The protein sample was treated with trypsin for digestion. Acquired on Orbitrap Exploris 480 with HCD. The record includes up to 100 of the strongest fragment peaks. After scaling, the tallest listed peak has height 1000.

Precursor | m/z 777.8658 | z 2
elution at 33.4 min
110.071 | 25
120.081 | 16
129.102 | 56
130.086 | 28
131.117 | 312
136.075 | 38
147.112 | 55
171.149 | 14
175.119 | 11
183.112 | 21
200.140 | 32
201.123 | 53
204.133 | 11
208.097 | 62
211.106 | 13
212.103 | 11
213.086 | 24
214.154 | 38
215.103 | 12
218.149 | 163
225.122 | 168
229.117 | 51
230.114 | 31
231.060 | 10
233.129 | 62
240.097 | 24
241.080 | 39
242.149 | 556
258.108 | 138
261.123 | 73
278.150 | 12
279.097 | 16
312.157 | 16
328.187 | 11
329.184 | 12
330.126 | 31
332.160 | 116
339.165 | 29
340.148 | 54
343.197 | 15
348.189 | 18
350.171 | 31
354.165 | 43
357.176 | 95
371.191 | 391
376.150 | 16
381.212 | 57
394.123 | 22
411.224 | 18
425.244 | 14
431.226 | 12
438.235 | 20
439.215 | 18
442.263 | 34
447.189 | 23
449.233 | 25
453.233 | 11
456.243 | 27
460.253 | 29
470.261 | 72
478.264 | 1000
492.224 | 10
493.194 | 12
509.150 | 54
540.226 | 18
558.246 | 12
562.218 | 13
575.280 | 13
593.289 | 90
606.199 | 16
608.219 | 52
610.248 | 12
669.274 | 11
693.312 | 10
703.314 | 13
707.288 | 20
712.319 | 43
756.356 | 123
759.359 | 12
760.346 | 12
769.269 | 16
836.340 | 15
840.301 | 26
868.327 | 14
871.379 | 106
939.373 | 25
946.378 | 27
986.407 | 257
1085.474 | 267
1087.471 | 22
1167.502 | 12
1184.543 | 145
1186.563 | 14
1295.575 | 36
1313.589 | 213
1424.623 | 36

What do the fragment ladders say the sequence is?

The neutral mass calculated from the precursor m/z 777.8658 and charge 2+ is 1553.717 Da.

y ions: C-terminus first, starting mass water plus a proton (19.018):
y1 147.112: +128.094 = K
y2 218.149: +71.037 = A
y3 381.212: +163.063 = Y
y4 478.264: +97.052 = P
y5 593.289: +115.025 = D
y6 756.356: +163.067 = Y
y7 871.379: +115.023 = D
y8 986.407: +115.028 = D
y9 1085.474: +99.067 = V
y10 1184.543: +99.069 = V
y11 1313.589: +129.046 = E
MH+ minus the last y ion: 241.14 = a gap that may be L/I + Q (this step gives no order)

The b ladder begins at 1.007 (a proton) and is read from the N-terminus:
b2 242.149: +241.142 = a gap that may be L/I + Q (this step gives no order)
b3 371.191: +129.042 = E
b4 470.261: +99.070 = V

What the steps support is <gap 241.142>EVVDDYDPYAK; they leave the rest open.

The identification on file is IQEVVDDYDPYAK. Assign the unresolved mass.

241.142 = IQ (calculated 241.143)
The whole peptide comes to 1553.725 Da, against 1553.717 measured.

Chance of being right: 99%
Matched peaks:
  147.112 y1
  218.149 y2
  381.212 y3
  478.264 y4
  593.289 y5
  756.356 y6
  871.379 y7
  986.407 y8
  1085.474 y9
  1184.543 y10
  1313.589 y11
  242.149 b2
  371.191 b3
  470.261 b4
  129.102 y1-H2O
  130.086 y1-NH3
  200.140 y2-H2O
  201.123 y2-NH3
  460.253 y4-H2O
  575.280 y5-H2O
  1295.575 y11-H2O
  1424.623 y12-NH3
  712.319 y12-H2O²⁺
  225.122 b2-NH3
  354.165 b3-NH3
  453.233 b4-NH3
  214.154 a2
  343.197 a3
  442.263 a4
  211.106 internal EV-H2O
  213.086 internal DP
  215.103 internal VD
  229.117 internal EV
  230.114 internal QE-CO
  231.060 internal DD
  233.129 internal PY-CO
  240.097 internal QE-H2O
  258.108 internal QE
  261.123 internal PY
  279.097 internal DY
  328.187 internal EVV
  330.126 internal VDD
  332.160 internal PYA
  339.165 internal QEV-H2O
  357.176 internal QEV
  376.150 internal YDP
  394.123 internal DDY
  447.189 internal DPYA
  456.243 internal QEVV
  493.194 internal VDDY
  509.150 internal DDYD
  136.075 Imm-Y